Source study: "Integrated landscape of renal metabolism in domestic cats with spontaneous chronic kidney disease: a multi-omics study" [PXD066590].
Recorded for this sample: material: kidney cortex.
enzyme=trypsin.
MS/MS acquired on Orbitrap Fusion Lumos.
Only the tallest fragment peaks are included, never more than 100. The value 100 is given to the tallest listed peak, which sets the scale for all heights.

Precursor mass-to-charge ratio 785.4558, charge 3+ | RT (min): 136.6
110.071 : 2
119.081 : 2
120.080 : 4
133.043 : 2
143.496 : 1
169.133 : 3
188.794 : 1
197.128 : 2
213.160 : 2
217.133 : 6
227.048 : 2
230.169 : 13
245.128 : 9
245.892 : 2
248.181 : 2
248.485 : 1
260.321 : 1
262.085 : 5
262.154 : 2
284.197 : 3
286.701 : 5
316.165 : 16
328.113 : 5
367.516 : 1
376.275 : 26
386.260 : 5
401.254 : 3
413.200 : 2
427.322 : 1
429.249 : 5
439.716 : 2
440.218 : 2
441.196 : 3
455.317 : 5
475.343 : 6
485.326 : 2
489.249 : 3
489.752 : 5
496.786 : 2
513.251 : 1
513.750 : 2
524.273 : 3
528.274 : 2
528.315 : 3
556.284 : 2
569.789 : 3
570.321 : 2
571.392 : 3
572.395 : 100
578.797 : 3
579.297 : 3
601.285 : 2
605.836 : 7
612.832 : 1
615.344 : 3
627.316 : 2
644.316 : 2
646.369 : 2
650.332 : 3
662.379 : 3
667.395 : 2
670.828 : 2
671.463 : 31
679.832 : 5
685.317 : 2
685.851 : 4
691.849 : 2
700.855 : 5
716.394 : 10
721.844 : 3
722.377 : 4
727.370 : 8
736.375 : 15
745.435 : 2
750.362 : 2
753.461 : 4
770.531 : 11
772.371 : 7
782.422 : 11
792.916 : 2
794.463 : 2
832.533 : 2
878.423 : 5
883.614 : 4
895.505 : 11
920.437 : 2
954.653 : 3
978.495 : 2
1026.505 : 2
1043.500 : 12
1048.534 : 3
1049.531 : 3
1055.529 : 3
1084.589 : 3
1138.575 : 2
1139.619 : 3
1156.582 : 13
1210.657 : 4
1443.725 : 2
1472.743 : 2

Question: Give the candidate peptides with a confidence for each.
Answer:
#1 TC[Carbamidomethyl]PK[TMT6plex]PDDLPFAIVVPVK[TMT6plex], probability 0.99

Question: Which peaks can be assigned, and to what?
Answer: {"572.395": "y3+", "671.463": "y4+", "376.275": "y1+", "316.165": "int(PFA)", "736.375": "b11++", "1156.582": "b8+", "230.169": "tag ion", "1043.500": "b7+", "770.531": "y5+", "782.422": "int(PK[TMT6plex]PDD)", "895.505": "int(PK[TMT6plex]PDDL)", "716.394": "b4+", "245.128": "int(PF)", "727.370": "b11-H2O++", "475.343": "y2+", "217.133": "int(PF-CO)", "455.317": "int(PK[TMT6plex])", "328.113": "int(PDD)", "429.249": "int(LPFA)", "262.085": "b2+", "700.855": "b10++", "286.701": "y3++", "120.080": "F immonium", "883.614": "y6+", "615.344": "int(C[Carbamidomethyl]PK[TMT6plex])", "579.297": "b8++ iso1", "954.653": "y7+", "578.797": "b8++", "284.197": "int(AIV)", "441.196": "int(PDDL)", "169.133": "int(VP-CO)", "528.315": "int(PFAIV)", "569.789": "b8-H2O++", "667.395": "int(PK[TMT6plex]PD)", "197.128": "int(VP)", "627.316": "b9++", "691.849": "b10-H2O++", "1138.575": "b8-H2O+", "213.160": "int(IV)", "792.916": "b12++", "685.317": "int(PDDLPF)", "133.043": "C(cam) immonium", "513.750": "b7-H2O++ iso1", "427.322": "int(PK[TMT6plex]-CO)", "513.251": "b7-H2O++"}

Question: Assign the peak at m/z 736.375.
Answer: m/z 736.375 is b11++: the first 11 residues (TCPKPDDLPFA), charge 2+.

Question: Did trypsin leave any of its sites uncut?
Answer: No, none.

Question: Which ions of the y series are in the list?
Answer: y1, y2, y3, y4, y5, y6 and y7.